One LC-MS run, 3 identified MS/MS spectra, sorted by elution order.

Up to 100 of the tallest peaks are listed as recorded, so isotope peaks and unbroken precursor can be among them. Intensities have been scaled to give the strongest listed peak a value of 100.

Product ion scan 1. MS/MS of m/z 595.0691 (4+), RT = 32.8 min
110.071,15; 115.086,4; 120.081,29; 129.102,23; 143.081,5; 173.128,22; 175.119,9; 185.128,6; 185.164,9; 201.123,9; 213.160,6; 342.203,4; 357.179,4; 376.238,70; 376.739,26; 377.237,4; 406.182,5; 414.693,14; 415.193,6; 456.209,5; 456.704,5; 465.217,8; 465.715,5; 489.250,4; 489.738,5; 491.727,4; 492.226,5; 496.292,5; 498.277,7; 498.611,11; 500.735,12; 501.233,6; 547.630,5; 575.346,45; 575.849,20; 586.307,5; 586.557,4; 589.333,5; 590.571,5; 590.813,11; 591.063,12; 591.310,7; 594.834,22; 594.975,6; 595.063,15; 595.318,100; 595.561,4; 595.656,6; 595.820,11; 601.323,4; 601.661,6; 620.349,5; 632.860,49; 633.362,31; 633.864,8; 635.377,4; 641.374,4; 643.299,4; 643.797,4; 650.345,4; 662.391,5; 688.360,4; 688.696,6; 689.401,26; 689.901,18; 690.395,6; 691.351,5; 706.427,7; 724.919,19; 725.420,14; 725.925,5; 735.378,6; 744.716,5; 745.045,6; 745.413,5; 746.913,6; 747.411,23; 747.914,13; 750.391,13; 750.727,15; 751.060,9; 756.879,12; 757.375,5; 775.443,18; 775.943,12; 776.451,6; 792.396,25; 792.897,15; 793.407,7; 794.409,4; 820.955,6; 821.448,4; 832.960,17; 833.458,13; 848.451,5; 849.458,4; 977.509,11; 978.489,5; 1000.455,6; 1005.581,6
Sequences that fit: {"KWNFHDTAIDGILDVRHAIR": 0.99}
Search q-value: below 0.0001; Source protein: site-specific DNA-methyltransferase (cytosine-N(4)-specific) (Amuc_0325, B2UMV9); Taxon: Akkermansia muciniphila; Order not fixed by the main ion series: I12-D14, V15-R16, H17-I19
Peak assignments: 110.071 immonium H, 120.081 immonium F, 175.119 y1, 185.128 int AI, 342.203 int ILD, 357.179 b5 2+, 376.238 y6 2+, 376.739 y6 2+ isotope, 377.237 y6 2+ 2nd isotope, 406.182 b6-NH3 2+, 414.693 b6 2+, 415.193 b6 2+ isotope, 456.209 b7-H2O 2+, 456.704 b7-NH3 2+, 465.217 b7 2+, 465.715 b7 2+ isotope, 491.727 b8-H2O 2+, 492.226 b8-NH3 2+, 496.292 y4, 500.735 b8 2+, 501.233 b8 2+ isotope, 575.346 y10 2+, 575.849 y10 2+ isotope, 590.571 p-H2O 4+, 590.813 p-NH3 4+, 591.063 p-NH3 4+ isotope, 591.310 p-NH3 4+ 2nd isotope, 601.323 y16 3+, 601.661 y16 3+ isotope, 632.860 y11 2+, 633.362 y11 2+ isotope, 633.864 y11 2+ 2nd isotope, 635.377 y5-NH3, 643.299 b11 2+, 643.797 b11 2+ isotope, 650.345 y17 3+, 688.360 y18 3+, 688.696 y18 3+ isotope, 689.401 y12 2+, 689.901 y12 2+ isotope, 724.919 y13 2+, 725.420 y13 2+ isotope, 725.925 y13 2+ 2nd isotope, 750.391 y19 3+, 750.727 y19 3+ isotope, 751.060 y19 3+ 2nd isotope, 775.443 y14 2+, 775.943 y14 2+ isotope, 776.451 y14 2+ 2nd isotope, 832.960 y15 2+, 833.458 y15 2+ isotope, 1000.455 b8

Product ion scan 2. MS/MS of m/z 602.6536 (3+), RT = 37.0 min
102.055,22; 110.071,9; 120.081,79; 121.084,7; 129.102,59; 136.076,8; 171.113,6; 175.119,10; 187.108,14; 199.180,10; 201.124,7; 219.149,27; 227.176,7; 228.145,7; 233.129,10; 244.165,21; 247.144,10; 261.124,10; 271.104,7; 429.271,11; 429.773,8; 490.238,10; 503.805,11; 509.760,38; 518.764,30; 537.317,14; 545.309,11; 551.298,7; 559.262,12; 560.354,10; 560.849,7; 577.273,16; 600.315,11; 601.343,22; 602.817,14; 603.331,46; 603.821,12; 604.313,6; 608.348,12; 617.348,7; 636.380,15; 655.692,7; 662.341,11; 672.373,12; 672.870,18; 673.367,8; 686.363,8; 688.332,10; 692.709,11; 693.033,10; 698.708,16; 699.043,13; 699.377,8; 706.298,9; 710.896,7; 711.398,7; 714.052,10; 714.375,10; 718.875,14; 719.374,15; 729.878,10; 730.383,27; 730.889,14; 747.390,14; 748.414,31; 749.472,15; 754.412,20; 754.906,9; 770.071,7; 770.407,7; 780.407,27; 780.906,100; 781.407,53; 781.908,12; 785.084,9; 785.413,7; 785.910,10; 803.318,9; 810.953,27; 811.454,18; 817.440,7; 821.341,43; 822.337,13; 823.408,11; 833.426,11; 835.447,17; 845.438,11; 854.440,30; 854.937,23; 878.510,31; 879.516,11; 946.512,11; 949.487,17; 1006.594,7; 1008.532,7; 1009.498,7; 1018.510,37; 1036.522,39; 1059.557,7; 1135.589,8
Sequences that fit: {"VFTDELEDLARTQIR": 0.90}
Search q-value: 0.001; Source protein: 3'-phosphate/5'-hydroxy nucleic acid ligase (Amuc_0909, B2UQK6); Taxon: Akkermansia muciniphila; Order not fixed by the main ion series: V1-F2, E5-L6, E7-D8, L9-I14
Peak assignments: 102.055 immonium E, 120.081 immonium F, 121.084 immonium F isotope, 175.119 y1, 219.149 a2, 247.144 b2, 429.271 y7 2+, 429.773 y7 2+ isotope, 551.298 y9 2+, 672.373 y11 2+, 672.870 y11 2+ isotope, 673.367 y11 2+ 2nd isotope, 729.878 y12 2+, 780.407 y13 2+, 845.438 y14-NH3 2+

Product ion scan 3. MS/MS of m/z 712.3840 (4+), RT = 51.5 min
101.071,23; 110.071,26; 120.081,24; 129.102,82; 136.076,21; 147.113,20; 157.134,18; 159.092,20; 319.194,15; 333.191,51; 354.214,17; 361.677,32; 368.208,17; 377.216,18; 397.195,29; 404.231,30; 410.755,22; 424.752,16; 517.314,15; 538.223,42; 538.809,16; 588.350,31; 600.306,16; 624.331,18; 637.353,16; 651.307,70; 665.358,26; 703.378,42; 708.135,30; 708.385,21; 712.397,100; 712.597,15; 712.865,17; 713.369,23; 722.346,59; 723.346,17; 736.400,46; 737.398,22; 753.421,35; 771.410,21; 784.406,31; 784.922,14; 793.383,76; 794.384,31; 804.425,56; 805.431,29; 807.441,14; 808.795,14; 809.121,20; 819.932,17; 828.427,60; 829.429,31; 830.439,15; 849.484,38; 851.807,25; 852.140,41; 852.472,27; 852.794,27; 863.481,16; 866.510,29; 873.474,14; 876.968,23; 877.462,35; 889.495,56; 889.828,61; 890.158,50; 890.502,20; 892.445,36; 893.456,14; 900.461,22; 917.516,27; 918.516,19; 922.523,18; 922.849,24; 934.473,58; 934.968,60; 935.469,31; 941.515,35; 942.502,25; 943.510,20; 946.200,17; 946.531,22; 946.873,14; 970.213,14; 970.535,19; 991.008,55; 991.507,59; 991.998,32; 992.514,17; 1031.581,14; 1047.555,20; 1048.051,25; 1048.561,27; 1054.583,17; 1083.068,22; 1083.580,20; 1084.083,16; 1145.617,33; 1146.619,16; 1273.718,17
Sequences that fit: {"QAGKPTVAILDNAYMKDLLTDALAWK": 0.99}
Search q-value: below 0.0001; Source protein: DUF4340 domain-containing protein (Amuc_0006, B2UL64); Taxon: Akkermansia muciniphila; Order not fixed by the main ion series: Q1-V7, D11-N12, Y14-M15, D17-L18
Peak assignments: 101.071 a1, 129.102 y1-H2O, 136.076 immonium Y, 147.113 y1, 159.092 immonium W, 333.191 y2, 354.214 int AGKP, 368.208 b8-H2O 2+, 377.216 b8 2+, 404.231 y3, 424.752 b9-H2O 2+, 517.314 y4, 538.809 b11-H2O 2+, 588.350 y5, 637.353 y11 2+, 665.358 b7-NH3, 703.378 y6, 708.135 p-NH3 4+, 708.385 p-NH3 4+ isotope, 736.400 b8-NH3, 737.398 b8-NH3 isotope, 753.421 b8, 784.406 y13 2+, 804.425 y7, 805.431 y7 isotope, 819.932 y14 2+, 849.484 b9-NH3, 866.510 b9, 900.461 b17-NH3 2+, 917.516 y8, 918.516 y8 isotope, 934.473 y16 2+, 934.968 y16 2+ isotope, 935.469 y16 2+ 2nd isotope, 991.008 y17 2+, 991.507 y17 2+ isotope, 1047.555 y18 2+, 1048.051 y18 2+ isotope, 1048.561 y18 2+ 2nd isotope, 1083.068 y19 2+, 1145.617 y10, 1146.619 y10 isotope, 1273.718 y11

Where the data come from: Taxon: Akkermansia muciniphila ATCC BAA-835. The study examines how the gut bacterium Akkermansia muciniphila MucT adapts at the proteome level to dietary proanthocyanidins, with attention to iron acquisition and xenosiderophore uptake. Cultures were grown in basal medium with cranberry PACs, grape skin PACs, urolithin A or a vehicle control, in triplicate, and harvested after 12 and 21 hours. Experimental condition: strain: MucT (ATCC BAA-835); material: cells; medium: basal medium; treatment: vehicle control; time: 12 h. Enzyme: trypsin. Which instrument and fragmentation? Orbitrap Exploris 480 and HCD.